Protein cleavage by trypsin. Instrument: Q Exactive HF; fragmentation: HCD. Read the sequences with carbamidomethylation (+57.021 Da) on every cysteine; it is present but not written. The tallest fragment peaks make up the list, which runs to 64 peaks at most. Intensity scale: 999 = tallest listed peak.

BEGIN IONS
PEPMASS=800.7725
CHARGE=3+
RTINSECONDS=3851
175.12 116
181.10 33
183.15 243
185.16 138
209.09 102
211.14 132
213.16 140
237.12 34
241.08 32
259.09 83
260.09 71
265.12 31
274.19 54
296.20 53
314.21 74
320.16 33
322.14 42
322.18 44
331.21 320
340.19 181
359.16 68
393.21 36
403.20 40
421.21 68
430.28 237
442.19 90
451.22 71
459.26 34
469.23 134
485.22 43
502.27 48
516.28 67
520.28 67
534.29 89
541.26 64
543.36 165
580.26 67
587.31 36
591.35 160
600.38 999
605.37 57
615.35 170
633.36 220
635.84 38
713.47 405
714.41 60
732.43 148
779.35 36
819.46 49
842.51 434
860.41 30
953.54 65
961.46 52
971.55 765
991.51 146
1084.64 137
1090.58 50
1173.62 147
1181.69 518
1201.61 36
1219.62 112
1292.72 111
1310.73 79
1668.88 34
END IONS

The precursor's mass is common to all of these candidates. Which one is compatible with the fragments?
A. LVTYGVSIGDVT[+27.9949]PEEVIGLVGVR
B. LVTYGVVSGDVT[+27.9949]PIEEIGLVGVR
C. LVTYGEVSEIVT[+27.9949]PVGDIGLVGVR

Option B, LVTYGVVSGDVT[+27.9949]PIEEIGLVGVR.

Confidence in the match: 0.90
Matched peaks: 175.12 = y1 | 183.15 = internal PI-CO | 185.16 = a2 | 211.14 = internal PI | 213.16 = b2 | 237.12 = internal TY-CO | 241.08 = internal EE-H2O | 259.09 = internal EE | 260.09 = internal SGD | 265.12 = internal TY | 274.19 = y2 | 296.20 = b3-H2O | 314.21 = b3 | 320.16 = internal YGV | 322.14 = internal TYG | 322.18 = internal T[+27.9949]PI-H2O | 331.21 = y3 | 340.19 = internal T[+27.9949]PI | 359.16 = internal VSGD | 421.21 = internal VTYG | 430.28 = y4 | 459.26 = b4-H2O | 469.23 = internal T[+27.9949]PIE | 516.28 = b5-H2O | 534.29 = b5 | 543.36 = y5 | 591.35 = y11++ | 600.38 = y6 | 605.37 = a6 | 615.35 = b6-H2O | 633.36 = b6 | 713.47 = y7 | 714.41 = b7-H2O | 732.43 = b7 | 819.46 = b8 | 842.51 = y8 | 953.54 = y9-H2O | 971.55 = y9 | 991.51 = b10 | 1084.64 = y10 | 1090.58 = b11 | 1181.69 = y11 | 1201.61 = b12-H2O | 1219.62 = b12 | 1292.72 = y12-H2O | 1310.73 = y12 | 1668.88 = y16